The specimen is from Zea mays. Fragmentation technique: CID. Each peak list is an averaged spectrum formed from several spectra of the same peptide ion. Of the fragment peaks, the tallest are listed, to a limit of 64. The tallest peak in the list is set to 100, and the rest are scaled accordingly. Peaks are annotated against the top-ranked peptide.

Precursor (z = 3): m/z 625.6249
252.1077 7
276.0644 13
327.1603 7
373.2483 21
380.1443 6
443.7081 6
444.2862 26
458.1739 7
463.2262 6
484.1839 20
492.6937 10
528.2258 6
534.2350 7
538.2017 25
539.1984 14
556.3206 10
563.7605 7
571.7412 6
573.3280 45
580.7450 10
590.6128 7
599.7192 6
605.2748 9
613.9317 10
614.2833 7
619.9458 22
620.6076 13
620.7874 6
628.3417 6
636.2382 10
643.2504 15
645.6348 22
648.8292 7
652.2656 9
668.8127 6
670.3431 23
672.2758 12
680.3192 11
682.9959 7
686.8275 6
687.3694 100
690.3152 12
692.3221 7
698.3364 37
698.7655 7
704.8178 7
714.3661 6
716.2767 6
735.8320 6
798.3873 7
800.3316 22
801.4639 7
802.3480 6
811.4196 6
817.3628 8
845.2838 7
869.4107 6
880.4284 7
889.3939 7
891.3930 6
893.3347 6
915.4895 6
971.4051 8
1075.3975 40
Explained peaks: [(373.2483, "y3 +VVR"), (444.2862, "y4 +A"), (573.3280, "y5 +E"), (687.3694, "y6 +N"), (915.4895, "y8 +DI"), (672.2758, "b5"), (800.3316, "b6 +Q"), (1075.3975, "b8 +C[+57.0215]D"), (538.2017, "b8 2+"), (716.2767, "b11 2+ +INE"), (556.3206, "y5-NH3"), (670.3431, "y6-NH3"), (735.8320, "y12-NH3 2+"), (643.2504, "b10-NH3 2+"), (619.9458, "precursor-NH3 3+"), (252.1077, "int. NH"), (276.0644, "int. C[+57.0215]D")]
Match: SWNHFQC[+57.0215]DINEAVVR (prob. 99%)
Mods: carbamidomethylation on C7
Molecular formula: C81H119N25O25S
Theoretical neutral mass: 1873.8530 Da
Intensity explained: 49%
Bond coverage: 8 of 14
Residues the ladder does not order: S1-F5, V13-R15